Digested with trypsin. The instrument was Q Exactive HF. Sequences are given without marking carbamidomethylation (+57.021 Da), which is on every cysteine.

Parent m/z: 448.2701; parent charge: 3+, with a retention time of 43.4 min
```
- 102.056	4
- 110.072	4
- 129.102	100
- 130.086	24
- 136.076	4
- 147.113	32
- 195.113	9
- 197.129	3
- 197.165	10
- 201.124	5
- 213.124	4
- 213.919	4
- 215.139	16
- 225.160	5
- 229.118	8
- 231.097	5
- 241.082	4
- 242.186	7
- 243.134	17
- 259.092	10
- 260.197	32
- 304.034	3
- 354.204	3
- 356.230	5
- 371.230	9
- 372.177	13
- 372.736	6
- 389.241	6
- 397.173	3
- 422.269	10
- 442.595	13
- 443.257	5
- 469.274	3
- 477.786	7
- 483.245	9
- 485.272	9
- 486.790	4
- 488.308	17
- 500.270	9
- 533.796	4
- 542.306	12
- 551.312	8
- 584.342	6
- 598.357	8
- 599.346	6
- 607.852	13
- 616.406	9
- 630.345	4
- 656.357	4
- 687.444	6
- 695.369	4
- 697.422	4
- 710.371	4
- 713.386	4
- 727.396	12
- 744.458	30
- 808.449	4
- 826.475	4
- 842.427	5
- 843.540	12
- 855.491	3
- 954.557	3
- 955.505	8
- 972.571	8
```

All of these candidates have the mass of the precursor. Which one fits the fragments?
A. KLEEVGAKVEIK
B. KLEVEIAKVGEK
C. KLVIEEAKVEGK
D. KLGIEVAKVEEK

The peptide is KLEEVGAKVEIK (A).

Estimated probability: 0.99
Fragment ions:
102.056	E immonium
129.102	y1-H2O+
130.086	y1-NH3+
147.113	y1+
201.124	EV-CO internal
215.139	LE-CO internal
225.160	b2-NH3+
229.118	EV internal
231.097	EE-CO internal
241.082	EE-H2O internal
242.186	b2+
243.134	LE internal
259.092	EE internal
260.197	y2+
354.204	b3-NH3+
356.230	VGAK internal
371.230	b3+
372.177	LEE internal
372.736	y7++
389.241	y3+
422.269	y8++
442.595	parent-NH3+++
469.274	b9-NH3++
477.786	b9++
483.245	b4-NH3+
486.790	y9++
488.308	y4+
500.270	b4+
533.796	b10-NH3++
542.306	b10++
551.312	y10++
599.346	b5+
607.852	y11++
616.406	y5+
656.357	b6+
687.444	y6+
710.371	b7-NH3+
727.396	b7+
744.458	y7+
843.540	y8+
855.491	b8+
954.557	b9+
972.571	y9+